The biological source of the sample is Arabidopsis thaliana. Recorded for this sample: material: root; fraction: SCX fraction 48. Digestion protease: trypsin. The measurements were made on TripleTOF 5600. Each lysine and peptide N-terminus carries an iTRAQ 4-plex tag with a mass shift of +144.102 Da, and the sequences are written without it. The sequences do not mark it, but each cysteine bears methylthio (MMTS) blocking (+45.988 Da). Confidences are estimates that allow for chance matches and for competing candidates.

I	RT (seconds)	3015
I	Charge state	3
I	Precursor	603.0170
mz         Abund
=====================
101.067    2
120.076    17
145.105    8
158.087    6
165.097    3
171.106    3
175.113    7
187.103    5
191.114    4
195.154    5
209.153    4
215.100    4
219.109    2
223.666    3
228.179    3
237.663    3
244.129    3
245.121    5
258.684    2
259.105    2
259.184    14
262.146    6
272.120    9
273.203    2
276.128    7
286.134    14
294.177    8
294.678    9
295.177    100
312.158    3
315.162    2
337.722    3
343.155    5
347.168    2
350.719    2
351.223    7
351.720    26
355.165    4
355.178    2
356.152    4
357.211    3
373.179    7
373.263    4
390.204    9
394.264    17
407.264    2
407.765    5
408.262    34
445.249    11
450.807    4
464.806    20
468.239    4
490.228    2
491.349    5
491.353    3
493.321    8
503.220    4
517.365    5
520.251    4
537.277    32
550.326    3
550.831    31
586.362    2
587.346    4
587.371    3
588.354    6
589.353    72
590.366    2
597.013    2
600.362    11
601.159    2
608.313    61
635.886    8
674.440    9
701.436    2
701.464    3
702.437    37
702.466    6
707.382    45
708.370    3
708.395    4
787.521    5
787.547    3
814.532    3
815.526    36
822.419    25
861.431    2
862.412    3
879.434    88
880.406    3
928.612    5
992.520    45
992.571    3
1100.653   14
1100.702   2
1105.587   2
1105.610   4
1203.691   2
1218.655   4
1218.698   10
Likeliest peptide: KGDLLLGDVAFQSR 99%
Modified residues: only the fixed ones
Elemental formula: C75[13C]6H135N21[15N]2O23
Calculated mass: 1806.0243 Da
Mass error: +2.7 ppm
Intensity explained: 72%
Bond coverage: 12 of 13
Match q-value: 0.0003
Residues the ladder does not order: S13-R14
Annotated peaks:
- 209.153: b1++
- 215.100: int(DV)
- 237.663: b2++
- 245.121: y2-NH3+
- 262.146: y2+
- 295.177: b3++
- 347.168: int(AFQ)
- 351.720: b4++
- 373.179: y3-NH3+
- 390.204: y3+
- 408.262: b5++
- 464.806: b6++
- 493.321: b7++
- 520.251: y4-NH3+
- 537.277: y4+
- 550.831: b8++
- 589.353: b3+
- 597.013: prec-H2O+++
- 600.362: b9++
- 608.313: y5+
- 635.886: b10++
- 674.440: a4+
- 702.437: b4+
- 707.382: y6+
- 787.521: a5+
- 815.526: b5+
- 822.419: y7+
- 861.431: y8-H2O+
- 862.412: y8-NH3+
- 879.434: y8+
- 928.612: b6+
- 992.520: y9+
- 1100.653: b8+
- 1105.610: y10+
- 1218.698: y11+